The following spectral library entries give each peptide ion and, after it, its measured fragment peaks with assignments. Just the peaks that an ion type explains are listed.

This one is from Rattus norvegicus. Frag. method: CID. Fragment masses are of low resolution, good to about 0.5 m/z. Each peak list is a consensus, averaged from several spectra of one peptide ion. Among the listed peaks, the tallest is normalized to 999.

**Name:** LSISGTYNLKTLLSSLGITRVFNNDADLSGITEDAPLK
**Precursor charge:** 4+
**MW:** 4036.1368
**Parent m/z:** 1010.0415
#m/e	rel_int	ion
357.30	60	y3
428.40	39	y4
543.40	28	y5
672.40	68	y6
773.40	132	y7
886.50	38	y8
943.40	118	y9
944.60	28	y9 M+1
965.60	153	b27^3
1045.30	89	b30-18^3
1089.00	216	y20^2 or b31^3
1109.70	93	b21^2
1122.80	240	b32^3
1143.60	29	y11
1145.20	24	y21^2
1165.80	91	b33^3
1183.30	113	b22^2
1204.10	366	b34^3
1227.80	999	b35^3
1240.40	39	b23^2
1291.80	58	b12
1390.40	28	b26^2
1448.00	67	b27^2
1504.50	41	b28^2
Match probability: 0.99